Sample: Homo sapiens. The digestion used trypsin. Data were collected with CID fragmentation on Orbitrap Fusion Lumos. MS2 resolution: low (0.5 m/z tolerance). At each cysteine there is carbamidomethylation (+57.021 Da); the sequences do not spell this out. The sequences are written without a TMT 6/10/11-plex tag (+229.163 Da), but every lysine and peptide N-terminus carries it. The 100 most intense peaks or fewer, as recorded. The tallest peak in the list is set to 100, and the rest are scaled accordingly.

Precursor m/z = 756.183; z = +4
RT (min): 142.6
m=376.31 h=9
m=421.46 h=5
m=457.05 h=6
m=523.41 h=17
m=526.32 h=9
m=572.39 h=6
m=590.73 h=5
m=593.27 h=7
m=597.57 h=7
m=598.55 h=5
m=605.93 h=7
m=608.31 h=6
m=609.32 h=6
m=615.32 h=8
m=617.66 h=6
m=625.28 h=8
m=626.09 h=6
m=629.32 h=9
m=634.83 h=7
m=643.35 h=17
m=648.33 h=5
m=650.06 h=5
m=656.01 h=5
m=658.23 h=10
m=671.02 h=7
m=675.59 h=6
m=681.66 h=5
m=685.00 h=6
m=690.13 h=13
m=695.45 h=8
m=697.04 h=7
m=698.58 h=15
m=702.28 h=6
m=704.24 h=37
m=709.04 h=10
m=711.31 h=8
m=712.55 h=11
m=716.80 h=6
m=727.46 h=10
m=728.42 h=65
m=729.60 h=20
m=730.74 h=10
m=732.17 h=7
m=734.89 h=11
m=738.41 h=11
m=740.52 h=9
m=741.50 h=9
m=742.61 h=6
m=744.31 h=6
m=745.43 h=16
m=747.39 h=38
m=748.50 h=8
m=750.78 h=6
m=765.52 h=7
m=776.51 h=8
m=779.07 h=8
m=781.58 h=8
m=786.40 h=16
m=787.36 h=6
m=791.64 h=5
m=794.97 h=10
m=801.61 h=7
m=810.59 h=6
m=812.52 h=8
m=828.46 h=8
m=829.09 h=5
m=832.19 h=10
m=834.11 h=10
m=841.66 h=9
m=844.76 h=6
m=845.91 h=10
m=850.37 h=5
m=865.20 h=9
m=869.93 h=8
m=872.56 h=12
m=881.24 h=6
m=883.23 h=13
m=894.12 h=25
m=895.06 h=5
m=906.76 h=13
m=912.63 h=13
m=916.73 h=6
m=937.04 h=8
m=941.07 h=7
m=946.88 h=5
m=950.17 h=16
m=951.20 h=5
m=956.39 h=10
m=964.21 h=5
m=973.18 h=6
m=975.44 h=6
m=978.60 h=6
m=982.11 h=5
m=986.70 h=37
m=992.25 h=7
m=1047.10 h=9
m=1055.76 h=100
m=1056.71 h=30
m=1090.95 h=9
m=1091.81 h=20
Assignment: GVAASLLAPLLPEGIKEEEERWR, probability 0.90
Mods: only the fixed ones
Formula: C131[13C]8H227N33[15N]2O39
Cleavages seen: 6 of 22
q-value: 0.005
Protein: Formin-binding protein 4 (FNBP4, Q8N3X1)
Position in protein: 320-342
Species: Homo sapiens
Neutral mass: 3020.703 Da
Order not fixed by the main ion series: G1-S5, P9-L11, E13-R23
Identified fragments:
845.91  y_11(2+)
894.12  y_12(2+) +P
1055.76  y_15(2+) +PLL
704.24  y_15(3+)
1090.95  y_16(2+) +A
615.32  b_5
728.42  b_6 +L
841.66  b_7 +L
912.63  b_8 +A
629.32  y_4-17
729.60  b_6+i